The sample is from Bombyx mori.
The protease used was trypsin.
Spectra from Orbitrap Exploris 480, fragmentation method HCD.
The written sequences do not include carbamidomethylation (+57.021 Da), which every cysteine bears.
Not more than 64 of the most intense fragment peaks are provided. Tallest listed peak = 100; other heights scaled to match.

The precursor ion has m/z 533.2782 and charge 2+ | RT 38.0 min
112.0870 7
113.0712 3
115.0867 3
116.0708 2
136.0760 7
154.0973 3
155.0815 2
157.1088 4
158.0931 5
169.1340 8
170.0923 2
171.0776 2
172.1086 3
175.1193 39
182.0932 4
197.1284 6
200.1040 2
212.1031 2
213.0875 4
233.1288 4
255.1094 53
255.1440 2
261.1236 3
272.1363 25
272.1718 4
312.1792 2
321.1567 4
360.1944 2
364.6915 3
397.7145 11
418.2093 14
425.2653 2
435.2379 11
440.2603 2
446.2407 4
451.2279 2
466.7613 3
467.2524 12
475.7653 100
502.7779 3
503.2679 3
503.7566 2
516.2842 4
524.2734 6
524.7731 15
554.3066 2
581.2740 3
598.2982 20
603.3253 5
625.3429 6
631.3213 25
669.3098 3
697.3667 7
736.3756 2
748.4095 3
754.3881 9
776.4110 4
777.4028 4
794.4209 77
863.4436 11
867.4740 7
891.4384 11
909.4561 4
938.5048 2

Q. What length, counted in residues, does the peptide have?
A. 8 residues long.

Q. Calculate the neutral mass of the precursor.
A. It is 1064.542 Da, since (m/z − 1.00728) × 2 gives that value.

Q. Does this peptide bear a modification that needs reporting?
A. The answer is no.

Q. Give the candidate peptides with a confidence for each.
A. DRPVYPYR
Conf.: 99%
Also possible: n/a

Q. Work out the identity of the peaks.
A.
475.7653 → y7²⁺
794.4209 → y6
255.1094 → b2-NH3
175.1193 → y1
272.1363 → b2
631.3213 → b5
598.2982 → y4
418.2093 → y3-NH3
467.2524 → y7-NH3²⁺
863.4436 → a7
891.4384 → b7
435.2379 → y3
397.7145 → y6²⁺
169.1340 → internal-PV-CO
697.3667 → y5
112.0870 → imm R-NH3
136.0760 → imm Y
197.1284 → internal-PV
524.2734 → precursor-H2O²⁺
603.3253 → a5
158.0931 → y1-NH3
233.1288 → internal-YP-CO
157.1088 → y1-H2O
321.1567 → y2-NH3
581.2740 → y4-NH3
261.1236 → internal-YP
364.6915 → b6²⁺
360.1944 → internal-PVY
451.2279 → b4-NH3
Looks chimeric with: QAIEAEIHR/2 at m/z 533.79, with b2 200.1040, y2 312.1792, y3 425.2653, y4 554.3066, y5 625.3429, y6 754.3881, y7 867.4740, y8 938.5048